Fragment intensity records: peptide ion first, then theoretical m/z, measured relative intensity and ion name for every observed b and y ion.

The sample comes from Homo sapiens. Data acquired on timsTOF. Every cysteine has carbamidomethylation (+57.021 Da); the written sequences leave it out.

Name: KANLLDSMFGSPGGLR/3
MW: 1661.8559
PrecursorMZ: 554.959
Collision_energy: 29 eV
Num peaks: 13
402.246 493 y4
427.266 270 b4
499.299 966 y5
586.331 72 y6
643.352 375 y7
655.377 493 b6
742.409 802 b7
790.421 914 y8
873.450 999 b8
921.461 315 y9
1020.518 151 b9
1077.540 289 b10
1164.572 283 b11

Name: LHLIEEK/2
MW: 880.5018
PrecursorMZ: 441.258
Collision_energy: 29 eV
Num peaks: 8
251.150 354 b2
364.234 421 b3
405.198 999 y3
477.318 215 b4
518.282 846 y4
606.361 378 b5
631.366 827 y5
768.425 335 y6

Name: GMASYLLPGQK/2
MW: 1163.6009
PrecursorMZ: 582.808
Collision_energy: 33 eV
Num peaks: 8
332.193 488 y3
429.246 999 y4
510.202 348 b5
542.330 122 y5
655.414 348 y6
818.477 104 y7
905.509 335 y8
976.546 131 y9

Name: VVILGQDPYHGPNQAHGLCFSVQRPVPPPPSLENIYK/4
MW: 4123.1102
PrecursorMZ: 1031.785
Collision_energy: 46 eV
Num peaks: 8
312.228 999 b3
425.312 749 b4
666.346 346 y5
863.937 884 b16++
963.515 298 y8
1034.565 106 y18++
1254.673 269 y11
1589.807 202 b15

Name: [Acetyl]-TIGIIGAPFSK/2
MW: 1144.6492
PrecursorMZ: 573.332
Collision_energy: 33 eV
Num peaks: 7
314.171 459 b3
427.255 75 b4
540.339 205 b5
549.303 169 y5
606.325 999 y6
719.409 273 y7
832.493 332 y8

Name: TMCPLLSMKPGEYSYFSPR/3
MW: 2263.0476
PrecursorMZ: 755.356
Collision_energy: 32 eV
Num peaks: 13
393.126 66 b3
506.272 271 y4
601.777 999 y10++
716.347 566 b6
756.367 259 y6
774.861 421 y13++
831.403 457 y14++
887.945 301 y15++
919.431 289 y7
936.472 367 y16++
1016.487 409 y17++
1202.548 138 y10
1330.643 132 y11